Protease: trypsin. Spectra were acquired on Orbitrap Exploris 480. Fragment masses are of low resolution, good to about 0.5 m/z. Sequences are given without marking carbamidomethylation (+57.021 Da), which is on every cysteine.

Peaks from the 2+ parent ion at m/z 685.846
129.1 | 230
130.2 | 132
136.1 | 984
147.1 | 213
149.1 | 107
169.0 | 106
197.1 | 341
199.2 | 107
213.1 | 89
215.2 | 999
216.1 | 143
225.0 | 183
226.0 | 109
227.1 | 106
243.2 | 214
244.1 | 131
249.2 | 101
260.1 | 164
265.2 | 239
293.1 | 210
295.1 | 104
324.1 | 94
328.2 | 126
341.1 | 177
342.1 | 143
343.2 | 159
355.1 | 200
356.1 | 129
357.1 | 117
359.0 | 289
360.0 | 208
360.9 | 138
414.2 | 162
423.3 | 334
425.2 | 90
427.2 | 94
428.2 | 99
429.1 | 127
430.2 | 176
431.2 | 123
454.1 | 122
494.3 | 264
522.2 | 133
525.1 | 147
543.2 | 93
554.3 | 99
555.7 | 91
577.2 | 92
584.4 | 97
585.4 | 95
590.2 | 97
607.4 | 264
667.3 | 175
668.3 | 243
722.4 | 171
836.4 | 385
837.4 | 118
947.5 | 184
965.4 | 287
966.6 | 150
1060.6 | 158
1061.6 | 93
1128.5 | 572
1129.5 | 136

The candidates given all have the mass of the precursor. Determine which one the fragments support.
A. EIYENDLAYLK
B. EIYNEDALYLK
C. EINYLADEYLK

A - EIYENDLAYLK.

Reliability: 99%
Peak identities:
m/z 147.1: y1
m/z 260.1: y2
m/z 423.3: y3
m/z 494.3: y4
m/z 607.4: y5
m/z 722.4: y6
m/z 836.4: y7
m/z 965.4: y8
m/z 1128.5: y9
m/z 129.1: y1-H2O
m/z 947.5: y8-H2O
m/z 225.0: b2-H2O
m/z 215.2: a2
m/z 243.2: b2 or y2-NH3
m/z 136.1: Imm-Y
m/z 837.4: y7 M+1
m/z 966.6: y8 M+1
m/z 1129.5: y9 M+1